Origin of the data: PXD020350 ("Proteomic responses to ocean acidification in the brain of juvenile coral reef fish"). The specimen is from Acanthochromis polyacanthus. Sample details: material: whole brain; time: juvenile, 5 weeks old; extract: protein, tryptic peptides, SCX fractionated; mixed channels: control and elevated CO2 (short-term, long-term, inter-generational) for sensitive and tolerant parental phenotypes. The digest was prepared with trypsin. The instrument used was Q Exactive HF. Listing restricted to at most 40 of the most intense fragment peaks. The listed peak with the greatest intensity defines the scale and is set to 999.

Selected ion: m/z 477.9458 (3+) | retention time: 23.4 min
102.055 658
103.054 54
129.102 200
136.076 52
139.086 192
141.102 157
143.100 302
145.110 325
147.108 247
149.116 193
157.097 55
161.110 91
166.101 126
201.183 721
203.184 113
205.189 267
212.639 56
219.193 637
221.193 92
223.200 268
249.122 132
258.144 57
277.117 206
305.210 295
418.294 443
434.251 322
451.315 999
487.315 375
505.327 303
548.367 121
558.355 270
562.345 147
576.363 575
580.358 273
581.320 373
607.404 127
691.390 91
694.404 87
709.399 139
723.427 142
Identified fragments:
  451.315 y1
  580.358 y2
  709.399 y3
  505.327 b2
  576.363 b3
  723.427 b4
  562.345 y2-H2O
  691.390 y3-H2O
  487.315 b2-H2O
  558.355 b3-H2O
  548.367 a3
  102.055 immonium E
  305.210 whole tag
Candidate: [iTRAQ8plex]-SLAFEEK[iTRAQ8plex]
Certainty: 75%
Also possible: [iTRAQ8plex]-LSAFEEK[iTRAQ8plex] (20%)
These differ by one swap of neighbours.
Measured neutral mass: 1430.816 Da